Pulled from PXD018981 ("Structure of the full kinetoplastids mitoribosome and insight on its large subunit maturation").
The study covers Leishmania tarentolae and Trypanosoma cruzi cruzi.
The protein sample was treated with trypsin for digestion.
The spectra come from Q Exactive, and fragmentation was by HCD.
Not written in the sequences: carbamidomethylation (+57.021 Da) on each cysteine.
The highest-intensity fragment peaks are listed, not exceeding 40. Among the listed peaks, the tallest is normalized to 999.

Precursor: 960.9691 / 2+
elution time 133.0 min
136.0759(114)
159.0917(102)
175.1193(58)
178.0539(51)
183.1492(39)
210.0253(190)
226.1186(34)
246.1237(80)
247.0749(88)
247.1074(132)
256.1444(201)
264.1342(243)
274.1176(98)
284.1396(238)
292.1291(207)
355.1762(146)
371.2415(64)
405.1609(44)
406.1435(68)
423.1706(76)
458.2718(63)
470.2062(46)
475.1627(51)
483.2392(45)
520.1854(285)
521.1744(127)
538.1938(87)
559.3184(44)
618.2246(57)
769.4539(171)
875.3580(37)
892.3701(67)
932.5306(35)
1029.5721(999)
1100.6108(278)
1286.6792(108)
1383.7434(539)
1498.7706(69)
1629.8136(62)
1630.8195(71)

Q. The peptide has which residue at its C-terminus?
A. Residue: arginine (R).

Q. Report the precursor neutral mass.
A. Neutral mass = 2 × (m/z − 1.00728) = 1919.924 Da.

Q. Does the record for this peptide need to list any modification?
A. None to report.

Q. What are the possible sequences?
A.
  QYMDPWAPYPLTSPVR | 99%

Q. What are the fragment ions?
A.
| m/z | ion |
|---|---|
| 175.1193 | y1 +R |
| 371.2415 | y3 +PV |
| 458.2718 | y4 +S |
| 559.3184 | y5 +T |
| 769.4539 | y7 +PL |
| 932.5306 | y8 +Y |
| 1029.5721 | y9 +P |
| 1100.6108 | y10 +A |
| 1286.6792 | y11 +W |
| 1383.7434 | y12 +P |
| 1498.7706 | y13 +D |
| 1629.8136 | y14 +M |
| 292.1291 | b2 +QY |
| 423.1706 | b3 +M |
| 538.1938 | b4 +D |
| 892.3701 | b7 +PWA |
| 274.1176 | b2-H2O |
| 405.1609 | b3-H2O |
| 406.1435 | b3-NH3 |
| 520.1854 | b4-H2O |
| 521.1744 | b4-NH3 |
| 618.2246 | b5-NH3 |
| 264.1342 | a2 |
| 247.0749 | internal MD |
| 256.1444 | internal PW-CO |
| 284.1396 | internal PW |
| 355.1762 | internal PWA |
| 470.2062 | internal DPWA |
| 136.0759 | imm. Y |
| 159.0917 | imm. W |
| 1630.8195 | y14 iso1 |

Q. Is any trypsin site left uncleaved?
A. There are none.

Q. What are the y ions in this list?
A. y1, y3, y4, y5, y7, y8, y9, y10, y11, y12, y13 and y14.